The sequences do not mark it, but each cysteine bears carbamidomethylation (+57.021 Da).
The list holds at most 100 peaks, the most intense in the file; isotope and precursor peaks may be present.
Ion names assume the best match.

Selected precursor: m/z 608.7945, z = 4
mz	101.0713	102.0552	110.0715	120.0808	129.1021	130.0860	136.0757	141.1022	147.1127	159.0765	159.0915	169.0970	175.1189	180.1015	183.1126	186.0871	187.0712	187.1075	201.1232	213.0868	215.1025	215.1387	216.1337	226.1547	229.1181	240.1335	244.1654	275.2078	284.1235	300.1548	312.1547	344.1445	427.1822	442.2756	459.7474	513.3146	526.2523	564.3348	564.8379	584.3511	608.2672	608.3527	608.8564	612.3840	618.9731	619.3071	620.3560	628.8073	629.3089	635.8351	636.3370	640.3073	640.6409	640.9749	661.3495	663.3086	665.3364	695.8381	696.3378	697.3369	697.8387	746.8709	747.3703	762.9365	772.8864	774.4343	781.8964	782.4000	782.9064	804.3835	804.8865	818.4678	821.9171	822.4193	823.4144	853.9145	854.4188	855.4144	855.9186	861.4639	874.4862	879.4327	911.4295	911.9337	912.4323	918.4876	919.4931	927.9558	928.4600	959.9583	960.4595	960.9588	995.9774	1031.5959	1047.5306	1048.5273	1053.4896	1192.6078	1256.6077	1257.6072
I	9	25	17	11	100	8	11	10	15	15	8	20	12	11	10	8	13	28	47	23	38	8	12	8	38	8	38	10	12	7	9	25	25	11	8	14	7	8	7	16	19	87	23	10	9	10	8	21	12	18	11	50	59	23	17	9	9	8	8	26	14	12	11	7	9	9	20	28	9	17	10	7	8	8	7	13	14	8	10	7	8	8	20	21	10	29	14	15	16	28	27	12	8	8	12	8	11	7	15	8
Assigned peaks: 147.1127 (y1), 244.1654 (y2), 1256.6077 (y10), 628.8073 (y10(2+)), 697.3369 (y11(2+)), 746.8709 (y12(2+)), 804.3835 (y13(2+)), 853.9145 (y14(2+)), 911.4295 (y15(2+)), 959.9583 (y16(2+)), 640.3073 (y16(3+)), 215.1025 (b2), 129.1021 (y1-H2O), 130.0860 (y1-NH3), 226.1547 (y2-H2O), 1192.6078 (y10-CH4SO), 665.3364 (y11-CH4SO(2+)), 821.9171 (y14-CH4SO(2+)), 879.4327 (y15-CH4SO(2+)), 927.9558 (y16-CH4SO(2+)), 187.1075 (a2), 284.1235 (internal DAP), 300.1548 (internal IDA), 312.1547 (internal PDV), 344.1445 (internal DID), 427.1822 (internal PDVD), 526.2523 (internal PDVDV), 663.3086 (internal PDVDVH), 110.0715 (imm(H)), 159.0915 (imm(W)), 629.3089 (y10(2+) iso1), 640.6409 (y16(3+) iso1), 640.9749 (y16(3+) iso2), 697.8387 (y11(2+) iso1), 747.3703 (y12(2+) iso1), 804.8865 (y13(2+) iso1), 822.4193 (y14-CH4SO(2+) iso1), 854.4188 (y14(2+) iso1), 911.9337 (y15(2+) iso1), 912.4323 (y15(2+) iso2), 928.4600 (y16-CH4SO(2+) iso1), 960.4595 (y16(2+) iso1), 960.9588 (y16(2+) iso2), 1257.6072 (y10 iso1)
Peptide candidates:
* VDIDAPDVDVHGPDW(diox)HLKM(ox)PK (very likely, 85%)
Mods: dioxidation on W15 and oxidation on M19
Calculated monoisotopic mass: 2431.1478 Da
Share of listed intensity explained: 51%
Cleavages seen: 10 of 20
Protein match: Neuroblast differentiation-associated protein AHNAK (AHNAK, Q09666)
Organism: Homo sapiens
Order taken from the database: V1-D2, I3-A5, G12-M19

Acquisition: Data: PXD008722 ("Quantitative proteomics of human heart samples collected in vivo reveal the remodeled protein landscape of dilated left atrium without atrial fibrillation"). Species sampled: Homo sapiens. Conditions of this sample: material: right atrium biopsy; clinical group: mitral valve regurgitation; fraction: 1. The protease here was trypsin. MS instrument: Q Exactive | fragmentation: HCD.